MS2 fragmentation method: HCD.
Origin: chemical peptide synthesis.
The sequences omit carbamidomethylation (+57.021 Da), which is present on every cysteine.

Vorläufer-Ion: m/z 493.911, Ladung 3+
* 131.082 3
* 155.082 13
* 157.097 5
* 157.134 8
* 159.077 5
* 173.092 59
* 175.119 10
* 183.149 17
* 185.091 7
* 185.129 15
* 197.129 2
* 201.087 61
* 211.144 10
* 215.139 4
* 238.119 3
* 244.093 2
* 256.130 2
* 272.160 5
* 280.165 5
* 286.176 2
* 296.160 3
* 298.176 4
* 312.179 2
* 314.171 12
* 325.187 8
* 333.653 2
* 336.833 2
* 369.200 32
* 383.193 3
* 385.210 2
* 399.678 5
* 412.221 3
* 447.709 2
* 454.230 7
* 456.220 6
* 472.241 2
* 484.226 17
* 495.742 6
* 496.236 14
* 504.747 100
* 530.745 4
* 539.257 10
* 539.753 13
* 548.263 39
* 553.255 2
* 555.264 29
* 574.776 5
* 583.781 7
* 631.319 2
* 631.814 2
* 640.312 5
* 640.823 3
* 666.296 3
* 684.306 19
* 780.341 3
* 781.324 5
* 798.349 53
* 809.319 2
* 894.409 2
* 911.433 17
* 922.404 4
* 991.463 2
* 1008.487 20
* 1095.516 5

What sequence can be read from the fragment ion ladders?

For precursor m/z 493.911 and charge 3+: neutral mass 1478.711 Da.

y series | from C-terminus | start H2O + H+ (19.018):
y1 175.119: +156.101 = R
y2 312.179: +137.060 = H
y3 369.200: +57.021 = G
y4 484.226: +115.026 = D
y5 555.264: +71.038 = A
y6 684.306: +129.042 = E
y7 798.349: +114.043 = N
y8 911.433: +113.084 = L/I
y9 1008.487: +97.054 = P
y10 1095.516: +87.029 = S
Remainder from the last y ion to MH+: 384.20 = a gap that this step does not resolve

b series, N-terminal residue first, counted from a proton (1.007):
b2 201.087: +200.080 = tentatively A + E, order unknown
b3 314.171: +113.084 = L/I
b4 385.210: +71.039 = A
b5 472.241: +87.031 = S

These singly charged ions give only part of the sequence: (200.080 Da)LASPLNEADGHR. Read L as L or I.

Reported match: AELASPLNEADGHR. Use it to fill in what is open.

- AE: calculated 200.080, observed 200.080
The whole peptide comes to 1478.711 Da, against 1478.711 measured.

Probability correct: 99%
Explained peaks:
- y1, 175.119
- y2, 312.179
- y3, 369.200
- y4, 484.226
- y5, 555.264
- y6, 684.306
- y7, 798.349
- y7++, 399.678
- y8, 911.433
- y8++, 456.220
- y9, 1008.487
- y9++, 504.747
- y10, 1095.516
- y10++, 548.263
- y11++, 583.781
- b2, 201.087
- b3, 314.171
- b4, 385.210
- b5, 472.241
- y6-H2O, 666.296
- y6-H2O++, 333.653
- y7-H2O, 780.341
- y7-NH3, 781.324
- y8-NH3, 894.409
- y8-NH3++, 447.709
- y9-NH3, 991.463
- y9-H2O++, 495.742
- y9-NH3++, 496.236
- y10-H2O++, 539.257
- y10-NH3++, 539.753
- y11-H2O++, 574.776
- y12-H2O++, 631.319
- y12-NH3++, 631.814
- b3-H2O, 296.160
- b5-H2O, 454.230
- a2, 173.092
- a3, 286.176
- int(AS-CO), 131.082
- int(SP-CO), 157.097
- int(LA-CO), 157.134
- int(AS), 159.077
- int(PL-CO), 183.149
- int(SP), 185.091
- int(LA), 185.129
- int(PL), 211.144
- int(ASP-H2O), 238.119
- int(NE), 244.093
- int(ASP), 256.130
- int(LAS), 272.160
- int(SPL-H2O), 280.165
- int(SPL), 298.176
- int(PLN), 325.187
- int(SPLN), 412.221